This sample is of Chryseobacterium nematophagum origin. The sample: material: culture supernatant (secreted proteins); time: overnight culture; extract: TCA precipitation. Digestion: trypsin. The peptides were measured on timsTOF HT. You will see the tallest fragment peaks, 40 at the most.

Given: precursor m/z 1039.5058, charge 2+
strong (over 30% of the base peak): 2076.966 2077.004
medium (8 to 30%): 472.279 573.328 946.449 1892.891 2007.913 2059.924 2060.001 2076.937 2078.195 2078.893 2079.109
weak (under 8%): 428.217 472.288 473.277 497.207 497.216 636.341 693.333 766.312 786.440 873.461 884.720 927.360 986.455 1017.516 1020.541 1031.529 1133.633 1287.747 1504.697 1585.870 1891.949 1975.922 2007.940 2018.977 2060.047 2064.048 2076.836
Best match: SVYM[+15.9949]NNGYLFSNVTPVEK
ID confidence: 90%
Also possible: none
Matched intensity: 13% | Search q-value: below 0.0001 | Protein match: Outer membrane protein assembly factor BamA (bamA, A0A3M7TE86) | Taxon: Chryseobacterium nematophagum
Assignments:
472.279 y4
497.207 b4
573.328 y5
786.440 y7
873.461 y8
927.360 b8-H2O
946.449 y16++
1020.541 y9
1133.633 y10